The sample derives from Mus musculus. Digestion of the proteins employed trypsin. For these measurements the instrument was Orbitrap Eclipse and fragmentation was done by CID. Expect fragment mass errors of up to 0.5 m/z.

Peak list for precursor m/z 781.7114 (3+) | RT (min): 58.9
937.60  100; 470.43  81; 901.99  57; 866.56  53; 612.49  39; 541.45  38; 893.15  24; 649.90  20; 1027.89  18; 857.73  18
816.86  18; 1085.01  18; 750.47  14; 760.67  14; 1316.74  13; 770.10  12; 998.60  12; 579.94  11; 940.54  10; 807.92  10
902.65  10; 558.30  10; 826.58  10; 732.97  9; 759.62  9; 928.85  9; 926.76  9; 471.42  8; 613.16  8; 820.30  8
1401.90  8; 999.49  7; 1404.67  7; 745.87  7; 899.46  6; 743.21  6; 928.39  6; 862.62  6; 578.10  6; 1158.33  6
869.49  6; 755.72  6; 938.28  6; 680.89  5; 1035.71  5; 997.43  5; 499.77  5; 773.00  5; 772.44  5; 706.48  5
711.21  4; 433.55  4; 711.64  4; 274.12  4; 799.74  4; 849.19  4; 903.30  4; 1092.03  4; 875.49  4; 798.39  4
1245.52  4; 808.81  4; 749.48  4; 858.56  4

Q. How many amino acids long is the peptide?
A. Its length is 19 residues.

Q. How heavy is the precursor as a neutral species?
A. 2342.112 Da, obtained as 3 × (m/z − 1.00728).

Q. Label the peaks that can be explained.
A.
y4: 470.43
y5 +A: 541.45
y6 +A: 612.49
y7 +V: 711.64
y8 +D: 826.58
y9 +N: 940.54
b4: 706.48
b5 +Y: 869.49
b6 +E: 998.60
b7 2+ +C[+57.0215]: 579.94
b8 +S: 1245.52
b9 +A: 1316.74
b11 2+ +SN: 759.62
b12 2+ +D: 816.86
b13 2+ +V: 866.56
b14 2+ +A: 901.99
b15 2+ +A: 937.60
b17 2+ +PV: 1035.71
b18 2+ +V: 1085.01
b9-H2O 2+: 649.90
b11-H2O 2+: 750.47
b12-H2O 2+: 807.92
b13-H2O 2+: 857.73
b14-H2O 2+: 893.15
y4 iso1: 471.42
b6 iso1: 999.49

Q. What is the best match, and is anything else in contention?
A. [+304.2071]-QSGEYEC[+57.0215]SASNDVAAPVVR
How sure: 99%
Lower-ranked matches: none found

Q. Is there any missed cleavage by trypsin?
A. No missed cleavages.

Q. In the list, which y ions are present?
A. y4, y5, y6, y7, y8 and y9.